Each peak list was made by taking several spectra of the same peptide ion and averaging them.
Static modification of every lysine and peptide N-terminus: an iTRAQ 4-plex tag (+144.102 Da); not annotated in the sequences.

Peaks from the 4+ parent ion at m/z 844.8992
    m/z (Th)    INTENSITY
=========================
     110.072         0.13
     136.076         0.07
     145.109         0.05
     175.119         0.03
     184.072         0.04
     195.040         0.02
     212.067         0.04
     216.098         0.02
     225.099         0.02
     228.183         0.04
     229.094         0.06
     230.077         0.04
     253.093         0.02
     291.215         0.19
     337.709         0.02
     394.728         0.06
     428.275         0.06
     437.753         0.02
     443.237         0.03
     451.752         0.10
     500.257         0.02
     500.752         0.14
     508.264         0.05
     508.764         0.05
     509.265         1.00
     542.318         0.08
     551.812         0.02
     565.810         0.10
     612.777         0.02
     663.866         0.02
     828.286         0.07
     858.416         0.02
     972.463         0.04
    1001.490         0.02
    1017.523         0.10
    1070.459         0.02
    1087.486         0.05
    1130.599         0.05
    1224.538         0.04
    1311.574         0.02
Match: KQENNDILTTNNNDYSHDNSNDNHK [high]
Modifications: only the fixed ones
Share of listed intensity explained: 87%
Bond coverage: 13 of 24
Residues the ladder does not order: K1-E3, L8-Y15, S20-D22
Assignments: 110.072: imm H, 136.076: imm Y, 145.109: whole tag, 216.098: internal TN, 225.099: internal SH, 229.094: internal NN, 230.077: internal ND, 253.093: internal HD, 291.215: y1, 337.709: b3(2+), 394.728: b4(2+), 428.275: y2, 443.237: b5-NH3(2+), 451.752: b5(2+), 500.257: b6-H2O(2+), 500.752: b6-NH3(2+), 509.265: b6(2+), 542.318: y3, 565.810: b7(2+), 612.777: y9(2+), 663.866: b9-H2O(2+), 858.416: y6, 972.463: y7, 1017.523: b6, 1070.459: y8-NH3, 1087.486: y8, 1130.599: b7, 1224.538: y9, 1311.574: y10

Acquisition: Sample source (organism): Plasmodium falciparum. Method used for fragmentation: HCD.